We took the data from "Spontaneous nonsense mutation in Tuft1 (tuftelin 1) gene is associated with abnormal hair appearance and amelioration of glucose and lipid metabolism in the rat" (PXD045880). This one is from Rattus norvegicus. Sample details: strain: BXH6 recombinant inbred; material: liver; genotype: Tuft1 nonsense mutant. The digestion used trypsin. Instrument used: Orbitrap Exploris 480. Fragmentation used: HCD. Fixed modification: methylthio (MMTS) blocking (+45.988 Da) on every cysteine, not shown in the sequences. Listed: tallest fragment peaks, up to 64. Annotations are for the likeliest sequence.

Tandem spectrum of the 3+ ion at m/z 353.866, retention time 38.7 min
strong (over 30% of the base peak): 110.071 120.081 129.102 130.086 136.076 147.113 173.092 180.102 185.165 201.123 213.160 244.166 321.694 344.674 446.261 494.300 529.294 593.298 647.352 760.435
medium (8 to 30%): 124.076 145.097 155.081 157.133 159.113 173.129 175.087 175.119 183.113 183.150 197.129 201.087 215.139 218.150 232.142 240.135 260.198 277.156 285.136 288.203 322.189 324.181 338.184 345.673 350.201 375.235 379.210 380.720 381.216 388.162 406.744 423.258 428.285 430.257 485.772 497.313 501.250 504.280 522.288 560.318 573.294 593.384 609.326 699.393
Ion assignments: y1 147.113, y2 260.198, y3 423.258, y4 560.318, y5 647.352, y5++ 324.181, y6 760.435, y6++ 380.720, y7++ 430.257, b2 201.087, y1-H2O 129.102, y1-NH3 130.086, y8-H2O++ 485.772, a2 173.092, internal-LSH 338.184, internal-SHY 388.162, immonium H 110.071, immonium Y 136.076
Assignment: AEVLSHYIK (near certain, 99%)
PTMs: none
Share of listed intensity explained: 38%
Backbone bonds with an ion: 7 of 8
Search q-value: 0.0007
Protein: Ral GEF with PH domain and SH3 binding motif 2 (Ralgps2, A0A0G2JTI5)
Protein positions: 118-126
Species: Rattus norvegicus
Observed mass: 1058.576 Da